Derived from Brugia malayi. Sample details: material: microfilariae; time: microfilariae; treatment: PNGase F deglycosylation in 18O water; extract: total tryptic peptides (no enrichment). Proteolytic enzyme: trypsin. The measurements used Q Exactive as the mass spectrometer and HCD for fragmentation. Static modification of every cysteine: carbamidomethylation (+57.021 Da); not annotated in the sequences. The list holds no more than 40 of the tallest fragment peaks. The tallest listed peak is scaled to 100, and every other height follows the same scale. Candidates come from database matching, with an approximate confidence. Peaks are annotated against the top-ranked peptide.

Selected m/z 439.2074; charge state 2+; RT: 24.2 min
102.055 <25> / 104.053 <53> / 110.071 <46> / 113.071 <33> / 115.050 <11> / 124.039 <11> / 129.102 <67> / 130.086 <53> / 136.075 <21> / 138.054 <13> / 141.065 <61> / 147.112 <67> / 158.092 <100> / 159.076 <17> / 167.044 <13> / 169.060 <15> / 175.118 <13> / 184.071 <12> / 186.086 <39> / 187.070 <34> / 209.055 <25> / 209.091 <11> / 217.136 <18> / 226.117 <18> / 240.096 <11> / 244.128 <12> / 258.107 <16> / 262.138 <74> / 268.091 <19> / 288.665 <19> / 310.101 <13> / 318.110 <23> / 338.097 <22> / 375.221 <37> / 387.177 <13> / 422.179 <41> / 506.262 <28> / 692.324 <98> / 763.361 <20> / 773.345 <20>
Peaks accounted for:
  147.112 y1 +K
  262.138 y2 +D
  375.221 y3 +I
  506.262 y4 +M
  692.324 y6 +GE
  763.361 y7 +A
  186.086 b2 +NA
  129.102 y1-H2O
  130.086 y1-NH3
  244.128 y2-H2O
  169.060 b2-NH3
  158.092 a2
  159.076 int. GE-CO
  187.070 int. GE
  240.096 int. AGE-H2O
  258.107 int. AGE
  318.110 int. GEM
  102.055 imm(E)
  104.053 imm(M)
Rank 1: NAGEMIDK
Reliability: 0.99
Theoretical neutral mass: 876.4011 Da
Precursor mass error: -1.0 ppm
Bond coverage: 6 of 7
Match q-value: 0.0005
Protein match: ATP synthase subunit gamma (Bm13860, A0A1I9GD19)
Observed mass: 876.400 Da
Stretches of unproven order: G3-E4